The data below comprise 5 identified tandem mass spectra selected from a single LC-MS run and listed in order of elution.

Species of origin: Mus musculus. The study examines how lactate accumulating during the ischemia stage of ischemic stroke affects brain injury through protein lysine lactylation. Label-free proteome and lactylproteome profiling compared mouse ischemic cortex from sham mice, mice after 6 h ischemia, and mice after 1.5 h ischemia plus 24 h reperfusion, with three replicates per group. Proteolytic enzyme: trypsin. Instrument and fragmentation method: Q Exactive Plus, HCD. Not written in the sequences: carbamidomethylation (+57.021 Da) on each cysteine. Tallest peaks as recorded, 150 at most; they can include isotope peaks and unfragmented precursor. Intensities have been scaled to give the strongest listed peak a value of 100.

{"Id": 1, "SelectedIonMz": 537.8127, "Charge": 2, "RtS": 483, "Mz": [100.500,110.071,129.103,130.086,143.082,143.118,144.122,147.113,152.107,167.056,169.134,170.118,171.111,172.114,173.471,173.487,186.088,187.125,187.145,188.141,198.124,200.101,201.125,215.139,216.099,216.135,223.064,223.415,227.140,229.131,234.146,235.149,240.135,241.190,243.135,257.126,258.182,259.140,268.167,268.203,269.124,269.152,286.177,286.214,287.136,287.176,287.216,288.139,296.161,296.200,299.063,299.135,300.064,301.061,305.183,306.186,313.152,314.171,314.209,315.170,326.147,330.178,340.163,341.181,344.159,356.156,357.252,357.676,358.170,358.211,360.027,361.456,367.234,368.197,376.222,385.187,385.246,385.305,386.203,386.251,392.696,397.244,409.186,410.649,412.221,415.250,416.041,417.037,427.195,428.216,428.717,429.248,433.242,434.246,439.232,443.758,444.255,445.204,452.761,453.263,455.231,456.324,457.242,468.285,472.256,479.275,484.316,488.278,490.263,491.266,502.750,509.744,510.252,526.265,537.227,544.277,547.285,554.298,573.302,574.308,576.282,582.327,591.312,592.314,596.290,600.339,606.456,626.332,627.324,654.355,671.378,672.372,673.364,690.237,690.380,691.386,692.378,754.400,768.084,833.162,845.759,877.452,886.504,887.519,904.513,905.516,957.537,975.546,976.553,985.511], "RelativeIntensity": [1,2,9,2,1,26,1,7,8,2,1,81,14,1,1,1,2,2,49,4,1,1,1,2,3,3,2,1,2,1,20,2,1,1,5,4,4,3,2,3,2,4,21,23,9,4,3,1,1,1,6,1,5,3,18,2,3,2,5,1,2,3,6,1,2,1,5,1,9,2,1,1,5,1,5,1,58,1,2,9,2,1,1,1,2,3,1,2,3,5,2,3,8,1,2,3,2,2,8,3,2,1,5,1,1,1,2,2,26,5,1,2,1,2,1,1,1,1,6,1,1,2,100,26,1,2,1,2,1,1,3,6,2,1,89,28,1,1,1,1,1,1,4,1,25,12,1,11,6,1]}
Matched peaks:
y1-H2O	129.103
y1-NH3	130.086
internal AA	143.082
a2	143.118
a2+i	144.122
y1	147.113
b2	171.111
b2+i	172.114
internal GGA	186.088
internal GAA	200.101
internal VT	201.125
internal TGG	216.099
y2-H2O	216.135
y2	234.146
y2+i	235.149
internal GGAA	257.126
internal AK[hydroxyisobutyryl]-CO	258.182
internal AK[hydroxyisobutyryl]	286.177
internal K[hydroxyisobutyryl]V-CO	286.214
internal TGGA	287.136
internal K[hydroxyisobutyryl]V-CO+i	287.216
internal TGGA+i	288.139
y7(2+)	296.161
y3	305.183
y3+i	306.186
internal K[hydroxyisobutyryl]V	314.209
a3	357.252
y4-H2O	358.211
b3-H2O	367.234
y4	376.222
b3	385.246
b3+i	386.251
y5	433.242
y5+i	434.246
y9-H2O(2+)	443.758
y9(2+)	452.761
y9(2+)+i	453.263
y6-H2O	472.256
y10-H2O(2+)	479.275
b4	484.316
y10(2+)	488.278
y6	490.263
y6+i	491.266
y7-H2O	573.302
y7-H2O+i	574.308
y7	591.312
y7+i	592.314
y8-H2O	672.372
y8	690.380
y8+i	691.386
y9-H2O	886.504
y9	904.513
y9+i	905.516
y10-H2O	957.537
y10	975.546
y10+i	976.553
Call: VAK[hydroxyisobutyryl]VTGGAASK [90%]
Modifications: hydroxyisobutyrylation on K3; Monoisotopic mass: 1073.6081 Da; Neutral mass: 1073.611 Da

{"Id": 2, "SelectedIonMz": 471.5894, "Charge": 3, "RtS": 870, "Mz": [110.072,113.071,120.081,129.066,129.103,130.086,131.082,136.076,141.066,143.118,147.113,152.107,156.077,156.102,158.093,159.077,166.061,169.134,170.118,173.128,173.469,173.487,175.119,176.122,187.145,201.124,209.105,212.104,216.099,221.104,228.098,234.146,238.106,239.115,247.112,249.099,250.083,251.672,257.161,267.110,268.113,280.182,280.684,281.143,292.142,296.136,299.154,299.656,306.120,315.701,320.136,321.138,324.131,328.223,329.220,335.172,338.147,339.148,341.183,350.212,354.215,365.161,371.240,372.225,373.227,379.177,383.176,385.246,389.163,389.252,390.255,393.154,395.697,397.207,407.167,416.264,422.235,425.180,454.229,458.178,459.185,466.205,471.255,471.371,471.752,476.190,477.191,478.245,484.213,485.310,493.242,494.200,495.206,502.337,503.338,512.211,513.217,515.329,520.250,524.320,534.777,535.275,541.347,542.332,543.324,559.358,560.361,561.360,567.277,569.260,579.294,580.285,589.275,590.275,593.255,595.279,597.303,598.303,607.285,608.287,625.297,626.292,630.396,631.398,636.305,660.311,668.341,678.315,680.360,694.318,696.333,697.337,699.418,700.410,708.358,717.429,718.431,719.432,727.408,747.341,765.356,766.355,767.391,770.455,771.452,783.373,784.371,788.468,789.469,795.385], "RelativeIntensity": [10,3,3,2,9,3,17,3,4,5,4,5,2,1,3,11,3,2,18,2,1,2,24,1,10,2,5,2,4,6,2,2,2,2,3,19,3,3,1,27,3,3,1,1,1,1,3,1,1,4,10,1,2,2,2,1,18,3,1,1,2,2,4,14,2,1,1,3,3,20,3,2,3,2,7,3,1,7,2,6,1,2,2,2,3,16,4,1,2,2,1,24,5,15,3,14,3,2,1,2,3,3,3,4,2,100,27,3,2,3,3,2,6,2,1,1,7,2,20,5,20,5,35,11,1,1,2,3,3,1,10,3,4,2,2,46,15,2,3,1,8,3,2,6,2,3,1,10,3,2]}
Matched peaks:
imm. H	110.072
internal AG	129.066
internal AS-CO	131.082
internal AS-H2O	141.066
y1-NH3	158.093
internal AS	159.077
internal SL-CO	173.128
y1	175.119
y1+i	176.122
internal SL	201.124
internal HA	209.105
internal SAG	216.099
a2	239.115
b2-H2O	249.099
y3(2+)	251.672
b2	267.110
b2+i	268.113
y4(2+)	280.182
y4(2+)+i	280.684
internal HAS	296.136
y5(2+)	315.701
b3-H2O	320.136
b3-H2O+i	321.138
internal LK[hydroxyisobutyryl]	328.223
b3	338.147
b3+i	339.148
y6-H2O(2+)	350.212
y2-H2O	371.240
y2-NH3	372.225
y2-NH3+i	373.227
internal GLK[hydroxyisobutyryl]	385.246
y2	389.252
y2+i	390.255
b4-H2O	407.167
b4	425.180
y3-NH3	485.310
b5-H2O	494.200
b5-H2O+i	495.206
y3	502.337
y3+i	503.338
b5	512.211
b5+i	513.217
y4-H2O	541.347
y4-NH3	542.332
y4	559.358
y4+i	560.361
y4+2i	561.360
a6	597.303
a6+i	598.303
b6-H2O	607.285
b6-H2O+i	608.287
b6	625.297
y5	630.396
y5+i	631.398
a7	668.341
b7	696.333
b7+i	697.337
y6-H2O	699.418
y6	717.429
y6+i	718.431
y6+2i	719.432
b8-H2O	765.356
b8-H2O+i	766.355
y7-H2O	770.455
y7-H2O+i	771.452
b8	783.373
b8+i	784.371
y7	788.468
y7+i	789.469
Call: EHASSLASAGLK[hydroxyisobutyryl]R [90%]
Modifications: hydroxyisobutyrylation on K12; Monoisotopic mass: 1411.7419 Da; Neutral mass: 1411.746 Da

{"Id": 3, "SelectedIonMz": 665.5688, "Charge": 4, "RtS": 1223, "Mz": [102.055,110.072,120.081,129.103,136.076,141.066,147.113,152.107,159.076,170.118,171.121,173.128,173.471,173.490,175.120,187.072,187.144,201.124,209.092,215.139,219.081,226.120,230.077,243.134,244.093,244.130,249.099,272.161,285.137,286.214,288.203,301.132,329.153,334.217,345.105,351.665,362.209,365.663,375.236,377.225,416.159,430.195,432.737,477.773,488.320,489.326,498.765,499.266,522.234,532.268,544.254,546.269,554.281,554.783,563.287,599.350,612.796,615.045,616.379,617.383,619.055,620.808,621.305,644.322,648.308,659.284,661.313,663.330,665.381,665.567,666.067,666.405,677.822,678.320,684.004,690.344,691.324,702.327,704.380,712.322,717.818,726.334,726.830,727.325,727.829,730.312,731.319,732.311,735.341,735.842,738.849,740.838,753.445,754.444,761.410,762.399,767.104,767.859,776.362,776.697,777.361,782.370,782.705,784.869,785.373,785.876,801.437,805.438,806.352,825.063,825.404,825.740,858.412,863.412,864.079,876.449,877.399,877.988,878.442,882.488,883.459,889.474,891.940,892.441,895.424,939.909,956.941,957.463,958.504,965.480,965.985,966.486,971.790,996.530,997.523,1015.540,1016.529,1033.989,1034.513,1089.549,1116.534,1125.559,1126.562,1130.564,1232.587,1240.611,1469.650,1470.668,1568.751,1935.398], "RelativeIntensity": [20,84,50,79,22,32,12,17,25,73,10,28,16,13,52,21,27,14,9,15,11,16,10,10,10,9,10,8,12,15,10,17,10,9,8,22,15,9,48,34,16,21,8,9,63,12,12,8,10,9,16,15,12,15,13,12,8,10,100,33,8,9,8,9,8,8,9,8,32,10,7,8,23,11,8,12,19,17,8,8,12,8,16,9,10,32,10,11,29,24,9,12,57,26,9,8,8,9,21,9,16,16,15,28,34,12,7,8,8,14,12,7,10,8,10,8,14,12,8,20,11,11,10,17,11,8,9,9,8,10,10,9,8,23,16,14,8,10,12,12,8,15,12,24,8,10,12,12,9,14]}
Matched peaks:
imm. E	102.055
imm. H	110.072
imm. F	120.081
imm. Y	136.076
a2	159.076
internal LS-CO	173.128
y1	175.120
b2	187.072
internal LS	201.124
internal DN	230.077
internal EN	244.093
internal DK	244.130
internal HF	285.137
y2	288.203
internal YH	301.132
internal DND	345.105
internal FK[hydroxyisobutyryl]	362.209
b6(2+)	365.663
y3	375.236
y6(2+)	377.225
internal DYH	416.159
b4	430.195
y7-H2O(2+)	432.737
y4	488.320
y4+i	489.326
y8(2+)	498.765
internal HFK[hydroxyisobutyryl]	499.266
internal KDYH	544.254
b8(2+)	546.269
y9-H2O(2+)	554.281
y9-NH3(2+)	554.783
y9(2+)	563.287
y5-NH3	599.350
y5	616.379
y5+i	617.383
y19(4+)	619.055
y10(2+)	620.808
y10(2+)+i	621.305
p-NH3(4+)	661.313
p(4+)	665.567
y11(2+)	677.822
y11(2+)+i	678.320
a6	702.327
b6-H2O	712.322
y12-H2O(2+)	726.334
y12-NH3(2+)	726.830
y12-NH3(2+)+i	727.325
y12-NH3(2+)+2i	727.829
b6	730.312
b6+i	731.319
y12(2+)	735.341
y12(2+)+i	735.842
y6	753.445
y6+i	754.444
b12(2+)	767.859
y13-NH3(2+)	776.362
y18(3+)	782.370
y18(3+)+i	782.705
y13(2+)	784.869
y13(2+)+i	785.373
y13(2+)+2i	785.876
y19(3+)	825.063
y19(3+)+i	825.404
y19(3+)+2i	825.740
y20(3+)	863.412
b7	877.399
y7	882.488
y14(2+)	891.940
y14(2+)+i	892.441
y15-NH3(2+)	956.941
y15(2+)	965.480
y15(2+)+i	965.985
y15(2+)+2i	966.486
y8	996.530
y16(2+)	1033.989
y9	1125.559
y9+i	1126.562
y10	1240.611
y12	1469.650
y13	1568.751
Call: ADKDYHFK[hydroxyisobutyryl]VDNDENEHQLSLR [90%]
Modifications: hydroxyisobutyrylation on K8; Monoisotopic mass: 2658.2310 Da; Neutral mass: 2658.246 Da

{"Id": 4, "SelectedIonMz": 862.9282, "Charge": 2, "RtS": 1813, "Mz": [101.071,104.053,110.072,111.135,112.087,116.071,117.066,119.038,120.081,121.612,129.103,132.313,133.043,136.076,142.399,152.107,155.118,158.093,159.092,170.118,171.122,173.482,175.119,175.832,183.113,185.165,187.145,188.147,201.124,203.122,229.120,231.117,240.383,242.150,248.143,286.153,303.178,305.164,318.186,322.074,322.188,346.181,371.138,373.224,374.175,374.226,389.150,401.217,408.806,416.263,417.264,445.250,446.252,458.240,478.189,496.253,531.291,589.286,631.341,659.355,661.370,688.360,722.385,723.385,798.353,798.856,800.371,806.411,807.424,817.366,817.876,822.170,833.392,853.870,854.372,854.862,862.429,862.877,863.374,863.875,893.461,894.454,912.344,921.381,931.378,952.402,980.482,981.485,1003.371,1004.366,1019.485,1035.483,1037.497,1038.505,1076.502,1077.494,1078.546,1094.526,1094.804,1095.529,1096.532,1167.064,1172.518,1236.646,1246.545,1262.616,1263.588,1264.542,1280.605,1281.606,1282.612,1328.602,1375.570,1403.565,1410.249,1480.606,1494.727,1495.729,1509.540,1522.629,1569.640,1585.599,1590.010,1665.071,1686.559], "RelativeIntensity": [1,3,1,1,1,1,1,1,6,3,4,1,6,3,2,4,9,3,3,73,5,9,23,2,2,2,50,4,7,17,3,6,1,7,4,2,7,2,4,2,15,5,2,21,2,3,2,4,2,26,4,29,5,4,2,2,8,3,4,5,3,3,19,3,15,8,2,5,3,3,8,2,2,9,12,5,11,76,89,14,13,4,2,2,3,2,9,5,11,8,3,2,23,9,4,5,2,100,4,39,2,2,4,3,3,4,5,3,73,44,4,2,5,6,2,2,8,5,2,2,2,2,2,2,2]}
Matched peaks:
imm. Q	101.071
imm. M	104.053
imm. R-NH3	112.087
imm. F	120.081
y1-NH3	158.093
imm. W	159.092
y1	175.119
internal DI-CO	201.124
a2	203.122
internal DI	229.120
b2	231.117
internal IQ	242.150
y2-NH3	286.153
y2	303.178
internal MK[hydroxyisobutyryl]-CO	318.186
internal MK[hydroxyisobutyryl]	346.181
internal K[hydroxyisobutyryl]W-CO	373.224
internal K[hydroxyisobutyryl]W-CO+i	374.226
internal K[hydroxyisobutyryl]W	401.217
y3	416.263
y3+i	417.264
b3	445.250
b3+i	446.252
internal K[hydroxyisobutyryl]WG	458.240
y4	531.291
internal MK[hydroxyisobutyryl]WG	589.286
y5	659.355
b5	688.360
y6	806.411
y7	893.461
y8	980.482
y8+i	981.485
y9-H2O	1019.485
y9	1037.497
y9+i	1038.505
y10-H2O	1076.502
y10-NH3	1077.494
y10	1094.526
y10+i	1095.529
y10+2i	1096.532
y11-NH3	1263.588
y11	1280.605
y11+i	1281.606
y11+2i	1282.612
y12	1494.727
y12+i	1495.729
Call: VMK[hydroxyisobutyryl]WGGSSFQDIQR [90%]
Modifications: hydroxyisobutyrylation on K3; Monoisotopic mass: 1723.8352 Da; Neutral mass: 1723.842 Da

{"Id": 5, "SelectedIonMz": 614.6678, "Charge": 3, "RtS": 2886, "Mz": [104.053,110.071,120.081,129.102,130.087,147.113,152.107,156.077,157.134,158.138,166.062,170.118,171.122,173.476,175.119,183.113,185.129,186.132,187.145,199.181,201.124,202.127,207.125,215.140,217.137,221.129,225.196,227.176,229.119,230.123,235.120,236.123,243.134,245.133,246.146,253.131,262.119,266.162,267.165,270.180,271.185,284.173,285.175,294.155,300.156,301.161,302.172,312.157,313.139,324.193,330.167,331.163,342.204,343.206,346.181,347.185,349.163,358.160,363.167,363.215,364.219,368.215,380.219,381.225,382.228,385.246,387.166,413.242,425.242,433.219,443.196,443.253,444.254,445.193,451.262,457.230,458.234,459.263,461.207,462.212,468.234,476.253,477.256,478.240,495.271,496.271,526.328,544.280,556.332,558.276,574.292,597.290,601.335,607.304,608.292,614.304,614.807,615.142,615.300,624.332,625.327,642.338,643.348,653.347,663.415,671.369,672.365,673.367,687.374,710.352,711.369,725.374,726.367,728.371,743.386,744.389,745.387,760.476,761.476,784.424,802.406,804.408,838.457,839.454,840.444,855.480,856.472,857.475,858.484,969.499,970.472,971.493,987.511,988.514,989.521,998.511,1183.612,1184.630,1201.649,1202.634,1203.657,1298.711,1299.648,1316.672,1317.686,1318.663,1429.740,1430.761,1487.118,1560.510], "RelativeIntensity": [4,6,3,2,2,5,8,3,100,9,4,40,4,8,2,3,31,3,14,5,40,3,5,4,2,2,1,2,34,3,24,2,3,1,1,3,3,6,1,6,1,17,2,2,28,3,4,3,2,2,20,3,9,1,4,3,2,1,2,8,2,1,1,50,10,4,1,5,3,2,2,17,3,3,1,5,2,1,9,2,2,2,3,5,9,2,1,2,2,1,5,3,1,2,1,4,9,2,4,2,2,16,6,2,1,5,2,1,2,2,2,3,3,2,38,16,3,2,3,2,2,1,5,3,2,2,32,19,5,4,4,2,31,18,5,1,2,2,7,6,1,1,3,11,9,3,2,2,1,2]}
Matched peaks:
imm. M	104.053
imm. H	110.071
imm. F	120.081
y1-H2O	129.102
y1-NH3	130.087
y1	147.113
a2	157.134
a2+i	158.138
b2	185.129
b2+i	186.132
internal LT-CO	187.145
internal LL-CO	199.181
internal LD-CO	201.124
internal LD-CO+i	202.127
internal PH-CO	207.125
internal LT	215.140
internal ML-CO	217.137
internal LL	227.176
internal LD	229.119
internal LD+i	230.123
internal PH	235.120
internal PH+i	236.123
internal ML	245.133
internal FN	262.119
y2-H2O	266.162
y2-H2O+i	267.165
y2	284.173
y2+i	285.175
b3	300.156
b3+i	301.161
internal DK[hydroxyisobutyryl]-CO	302.172
internal DK[hydroxyisobutyryl]	330.167
internal LDL	342.204
internal LDL+i	343.206
internal K[hydroxyisobutyryl]M	346.181
internal NPH	349.163
internal TFN	363.167
y3-H2O	363.215
y3-H2O+i	364.219
y3	381.225
y3+i	382.228
a4	385.246
b4	413.242
internal LDK[hydroxyisobutyryl]	443.253
internal LDK[hydroxyisobutyryl]+i	444.254
internal DLLD	457.230
internal DLLD+i	458.234
internal K[hydroxyisobutyryl]ML	459.263
internal DK[hydroxyisobutyryl]M	461.207
internal DK[hydroxyisobutyryl]M+i	462.212
internal LTFN	476.253
y4-H2O	477.256
y4-NH3	478.240
y4	495.271
y4+i	496.271
b5	526.328
internal LLDK[hydroxyisobutyryl]	556.332
internal LDK[hydroxyisobutyryl]M	574.292
y5	642.338
y6-H2O	725.374
y6	743.386
y6+i	744.389
y6+2i	745.387
b7-NH3	838.457
b7-NH3+i	839.454
b7	855.480
y7	856.472
y7+i	857.475
y7+2i	858.484
b8-NH3	969.499
y8	987.511
y8+i	988.514
y8+2i	989.521
y9	1201.649
y10-NH3	1299.648
y10	1316.672
y10+i	1317.686
Call: ALDLLDK[hydroxyisobutyryl]MLTFNPHK [90%]
Modifications: hydroxyisobutyrylation on K7; Monoisotopic mass: 1840.9757 Da; Neutral mass: 1840.982 Da